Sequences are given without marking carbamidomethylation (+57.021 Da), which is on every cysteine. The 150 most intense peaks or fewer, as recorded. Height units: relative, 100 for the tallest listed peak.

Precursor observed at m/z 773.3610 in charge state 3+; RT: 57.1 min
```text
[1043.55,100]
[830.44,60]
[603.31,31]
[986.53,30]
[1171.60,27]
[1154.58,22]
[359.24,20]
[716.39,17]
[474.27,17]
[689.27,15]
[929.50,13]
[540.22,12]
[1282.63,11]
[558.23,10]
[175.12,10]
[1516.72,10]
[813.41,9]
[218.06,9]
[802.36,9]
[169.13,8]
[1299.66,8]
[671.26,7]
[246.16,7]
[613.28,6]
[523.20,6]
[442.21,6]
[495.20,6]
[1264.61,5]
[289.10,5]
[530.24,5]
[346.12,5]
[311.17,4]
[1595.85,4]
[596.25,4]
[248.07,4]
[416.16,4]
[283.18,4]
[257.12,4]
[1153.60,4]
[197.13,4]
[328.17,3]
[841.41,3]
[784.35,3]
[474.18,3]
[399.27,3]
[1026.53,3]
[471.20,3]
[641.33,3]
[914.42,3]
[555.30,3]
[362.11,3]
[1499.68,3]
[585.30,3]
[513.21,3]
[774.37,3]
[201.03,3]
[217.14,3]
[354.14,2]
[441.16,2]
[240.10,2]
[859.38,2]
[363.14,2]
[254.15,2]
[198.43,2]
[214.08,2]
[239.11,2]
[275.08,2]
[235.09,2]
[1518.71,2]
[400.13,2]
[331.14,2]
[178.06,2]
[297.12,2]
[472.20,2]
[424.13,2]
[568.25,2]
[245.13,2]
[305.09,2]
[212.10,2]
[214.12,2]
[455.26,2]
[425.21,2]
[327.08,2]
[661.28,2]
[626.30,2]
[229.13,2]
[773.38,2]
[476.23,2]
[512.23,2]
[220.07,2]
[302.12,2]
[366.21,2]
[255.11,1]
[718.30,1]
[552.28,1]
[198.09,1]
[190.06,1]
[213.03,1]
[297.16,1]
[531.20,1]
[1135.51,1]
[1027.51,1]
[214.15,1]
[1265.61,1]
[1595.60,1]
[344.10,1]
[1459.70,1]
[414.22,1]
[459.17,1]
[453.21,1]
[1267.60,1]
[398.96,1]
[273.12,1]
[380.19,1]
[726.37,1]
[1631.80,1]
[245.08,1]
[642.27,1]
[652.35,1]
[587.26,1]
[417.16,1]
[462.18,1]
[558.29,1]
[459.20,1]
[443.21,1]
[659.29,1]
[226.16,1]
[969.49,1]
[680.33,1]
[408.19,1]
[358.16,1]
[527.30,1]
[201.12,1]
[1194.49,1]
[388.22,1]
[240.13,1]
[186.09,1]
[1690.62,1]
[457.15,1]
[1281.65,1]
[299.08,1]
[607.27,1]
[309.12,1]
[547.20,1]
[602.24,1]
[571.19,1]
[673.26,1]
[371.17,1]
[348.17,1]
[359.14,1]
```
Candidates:
  SCGGPVMIGCQQGGVNIEDIAR, very high
PTMs: only the fixed ones | Theoretical neutral mass: 2317.0613 Da | Bonds covered: 20 of 21 | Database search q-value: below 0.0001
Ions assigned: [(169.13, "internal PV-28"), (175.12, "y1"), (186.09, "internal QG"), (190.06, "internal CG-28"), (197.13, "internal PV"), (212.10, "internal GGP"), (214.12, "internal VN"), (217.14, "internal MI-28"), (218.06, "internal CG"), (220.07, "a2"), (229.13, "y2-17"), (245.08, "internal ED"), (245.13, "internal MI"), (246.16, "y2"), (248.07, "b2"), (254.15, "internal GPV"), (257.12, "internal QQ"), (275.08, "internal CGG"), (289.10, "internal CQ"), (305.09, "b3"), (311.17, "internal GGPV"), (328.17, "internal PVM"), (331.14, "internal IGC"), (344.10, "b4-18"), (346.12, "internal GCQ"), (358.16, "internal IED"), (359.24, "y3"), (362.11, "b4"), (371.17, "internal QQGG"), (417.16, "internal CQQ"), (441.16, "b5-18"), (459.17, "b5"), (459.20, "internal IGCQ"), (462.18, "internal MIGC"), (472.20, "internal NIED"), (474.18, "internal GCQQ"), (474.27, "y4"), (530.24, "a6"), (540.22, "b6-18"), (558.23, "b6"), (585.30, "y5-18"), (603.31, "y5"), (641.33, "y12-18^2+"), (661.28, "a7"), (671.26, "b7-18"), (689.27, "b7"), (716.39, "y6"), (774.37, "a8"), (784.35, "b8-18"), (802.36, "b8"), (813.41, "y7-17"), (830.44, "y7"), (859.38, "b9"), (929.50, "y8"), (969.49, "y9-17"), (986.53, "y9"), (1026.53, "y10-17"), (1043.55, "y10"), (1153.60, "y11-18"), (1154.58, "y11-17"), (1171.60, "y11"), (1281.65, "y12-18"), (1282.63, "y12-17"), (1299.66, "y12"), (1459.70, "y13"), (1499.68, "y14-17"), (1516.72, "y14")]

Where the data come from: The sample originates from Schistosoma mansoni. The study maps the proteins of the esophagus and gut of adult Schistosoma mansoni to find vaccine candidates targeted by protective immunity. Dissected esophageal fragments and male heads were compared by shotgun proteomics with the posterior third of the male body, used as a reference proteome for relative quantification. Conditions of this sample: material: esophageal fragment; time: adult, 45 days after mouse infection. Digestion enzyme: trypsin.